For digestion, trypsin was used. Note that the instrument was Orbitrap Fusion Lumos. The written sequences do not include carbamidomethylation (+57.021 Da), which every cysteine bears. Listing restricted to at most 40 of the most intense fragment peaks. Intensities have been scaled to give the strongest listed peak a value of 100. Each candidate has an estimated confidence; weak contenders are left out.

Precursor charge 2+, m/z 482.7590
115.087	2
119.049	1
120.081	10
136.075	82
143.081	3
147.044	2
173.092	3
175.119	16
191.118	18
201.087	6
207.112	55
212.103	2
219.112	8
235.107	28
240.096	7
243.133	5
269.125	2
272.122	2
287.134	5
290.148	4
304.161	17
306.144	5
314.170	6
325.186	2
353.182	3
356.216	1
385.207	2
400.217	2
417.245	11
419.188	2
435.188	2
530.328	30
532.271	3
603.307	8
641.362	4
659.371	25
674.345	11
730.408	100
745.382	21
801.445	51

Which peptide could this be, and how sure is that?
{"YAAELIER": "99%"}

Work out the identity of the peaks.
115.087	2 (int(AA-CO))
119.049	1 (?)
120.081	10 (?)
136.075	82 (immonium Y)
143.081	3 (int(AA))
147.044	2 (?)
173.092	3 (int(AE-CO))
175.119	16 (y1)
191.118	18 (?)
201.087	6 (int(AE))
207.112	55 (a2)
212.103	2 (?)
219.112	8 (?)
235.107	28 (b2)
240.096	7 (?)
243.133	5 (int(EL))
269.125	2 (?)
272.122	2 (int(AAE))
287.134	5 (y2-NH3)
290.148	4 (?)
304.161	17 (y2)
306.144	5 (b3)
314.170	6 (int(AEL))
325.186	2 (?)
353.182	3 (?)
356.216	1 (int(ELI))
385.207	2 (int(AAEL))
400.217	2 (y3-NH3)
417.245	11 (y3)
419.188	2 (?)
435.188	2 (b4)
530.328	30 (y4)
532.271	3 (?)
603.307	8 (?)
641.362	4 (y5-H2O)
659.371	25 (y5)
674.345	11 (?)
730.408	100 (y6)
745.382	21 (?)
801.445	51 (y7)

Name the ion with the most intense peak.
mz=730.408; ion=y6; description=the last 6 residues (AELIER), charge 1+

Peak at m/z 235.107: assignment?
m/z 235.107 represents b2, namely the first 2 residues (YA), charge 1+.